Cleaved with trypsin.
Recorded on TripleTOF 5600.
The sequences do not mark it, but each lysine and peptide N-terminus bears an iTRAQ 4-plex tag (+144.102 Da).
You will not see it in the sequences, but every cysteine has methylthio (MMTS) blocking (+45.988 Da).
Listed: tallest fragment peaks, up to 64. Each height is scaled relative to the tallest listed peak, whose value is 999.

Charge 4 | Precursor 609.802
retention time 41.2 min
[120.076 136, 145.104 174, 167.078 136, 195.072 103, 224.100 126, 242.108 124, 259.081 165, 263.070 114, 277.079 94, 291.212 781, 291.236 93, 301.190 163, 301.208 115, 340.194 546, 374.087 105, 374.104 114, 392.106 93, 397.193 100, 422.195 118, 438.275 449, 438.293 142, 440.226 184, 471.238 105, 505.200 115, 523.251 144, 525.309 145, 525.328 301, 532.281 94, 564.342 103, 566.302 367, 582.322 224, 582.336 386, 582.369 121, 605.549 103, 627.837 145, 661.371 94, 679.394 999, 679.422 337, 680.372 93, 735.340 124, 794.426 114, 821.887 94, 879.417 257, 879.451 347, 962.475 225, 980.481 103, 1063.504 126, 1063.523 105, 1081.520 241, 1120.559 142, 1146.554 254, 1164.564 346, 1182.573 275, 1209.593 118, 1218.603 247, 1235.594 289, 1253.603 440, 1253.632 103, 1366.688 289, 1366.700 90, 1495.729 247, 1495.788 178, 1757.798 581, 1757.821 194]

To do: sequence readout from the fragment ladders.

Converting the precursor at m/z 609.802 (4+) to neutral mass gives 2435.179 Da.

Reading the y ions from the C-terminus, with water plus a proton (19.018) as the start:
y1 291.212: +272.194 = K(+144.10)
y2 438.275: +147.063 = F
y3 525.309: +87.034 = S
y4 582.336: +57.027 = G
y5 679.394: +97.058 = P
y6 794.426: +115.032 = D
Subtracting the last y ion from MH+: 1641.76 = an unresolved gap

b series, N-terminal residue first, counted from a proton (1.007):
b2 566.302: +565.295 = perhaps C(+45.99) + K(+144.10), after taking off the terminal +144.10 (order unknown)
b(n) 879.417: +313.115 = an unresolved gap
b(n) 980.481: +101.064 = T
b(n) 1081.520: +101.039 = T
b(n) 1182.573: +101.053 = T
b(n) 1253.603: +71.030 = A
b(n) 1366.700: +113.097 = L/I
b(n) 1495.729: +129.029 = E
b(n) 1757.798: +262.069 = perhaps C(+45.99) + L/I, or D + M(+15.99), or M + M (order unknown)

The complement of y 794.426 lies 147.04 from b 1495.729: M(+15.99)

These steps get as far as (565.295 Da)(313.115 Da)TTTALEM[Oxidation]DPGSFK, leaving the gaps open. L stands for leucine or isoleucine, which have the same mass.

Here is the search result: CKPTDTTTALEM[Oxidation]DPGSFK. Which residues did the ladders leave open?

565.295 = [iTRAQ4plex]-C[Methylthio]K[iTRAQ4plex] (calculated 565.296)
313.115 = PTD (calculated 313.127)
Its calculated mass is 2435.175 Da, and the precursor gives 2435.179.

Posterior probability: 99%
Matched peaks: 263.070 M[Oxidation]D internal, 291.212 y1, 340.194 y5++, 438.275 y2, 440.226 b5++, 471.238 y7++, 525.309 y3, 566.302 b2, 582.336 y4, 605.549 p-NH3++++, 661.371 y5-H2O, 679.394 y5, 794.426 y6, 821.887 b12++, 879.417 b5, 962.475 b6-H2O, 980.481 b6, 1063.523 b7-H2O, 1081.520 b7, 1164.564 b8-H2O, 1182.573 b8, 1235.594 b9-H2O, 1253.603 b9, 1366.700 b10, 1495.729 b11, 1757.798 b13